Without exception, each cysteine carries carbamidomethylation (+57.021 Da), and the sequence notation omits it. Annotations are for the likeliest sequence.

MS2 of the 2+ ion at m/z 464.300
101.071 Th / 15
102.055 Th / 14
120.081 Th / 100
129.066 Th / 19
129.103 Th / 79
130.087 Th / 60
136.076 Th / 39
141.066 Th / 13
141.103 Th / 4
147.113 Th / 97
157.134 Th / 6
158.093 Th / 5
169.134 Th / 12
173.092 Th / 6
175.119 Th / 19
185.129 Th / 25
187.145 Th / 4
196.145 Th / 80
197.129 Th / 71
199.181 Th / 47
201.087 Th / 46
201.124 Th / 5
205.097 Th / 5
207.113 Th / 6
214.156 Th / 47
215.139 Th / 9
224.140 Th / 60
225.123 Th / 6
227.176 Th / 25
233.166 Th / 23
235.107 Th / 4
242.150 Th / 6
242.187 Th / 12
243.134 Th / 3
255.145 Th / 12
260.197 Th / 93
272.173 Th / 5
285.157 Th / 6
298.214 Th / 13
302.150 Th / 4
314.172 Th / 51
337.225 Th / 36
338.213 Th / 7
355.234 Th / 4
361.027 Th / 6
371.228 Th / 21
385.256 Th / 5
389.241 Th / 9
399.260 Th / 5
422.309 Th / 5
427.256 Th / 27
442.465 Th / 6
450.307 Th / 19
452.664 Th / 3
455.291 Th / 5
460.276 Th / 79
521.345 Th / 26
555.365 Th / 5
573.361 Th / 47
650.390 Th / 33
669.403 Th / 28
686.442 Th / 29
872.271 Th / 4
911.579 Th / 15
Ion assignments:
  147.113 y1
  260.197 y2
  460.276 y4
  129.103 y1-H2O
  224.140 b2-H2O
  130.087 y1-NH3
  314.172 IAE internal
  573.361 y5
  199.181 LL-CO internal
  214.156 a2
  201.087 AE internal
  337.225 b3-H2O
  650.390 b6-H2O
  686.442 y6
  427.256 LIAE internal
  521.345 b5-H2O
  185.129 IA internal
  227.176 LL internal
  371.228 y3-H2O
  450.307 b4-H2O
  101.071 a1
  102.055 imm(E)
  298.214 LIA internal
  242.187 y2-H2O
  215.139 EL-CO internal
  389.241 y3
  173.092 AE-CO internal
  225.123 b2-NH3
  242.150 b2
  157.134 IA-CO internal
  455.291 precursor-H2O++
  355.234 b3
  243.134 EL internal
Candidate sequences:
#1 QLLIAELK [0.99]
Mods: none
Theoretical neutral mass: 926.5801 Da
Matched intensity: 67%
Backbone bonds with an ion: 6 of 7
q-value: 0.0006
Observed mass: 926.585 Da
Order taken from the database: Q1-L2

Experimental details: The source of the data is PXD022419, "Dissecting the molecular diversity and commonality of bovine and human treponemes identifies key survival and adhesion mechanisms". Conditions of this sample: organism: Treponema sp. T19; material: cell pellet. Protein cleavage by trypsin. Mass spectrometer used: Q Exactive.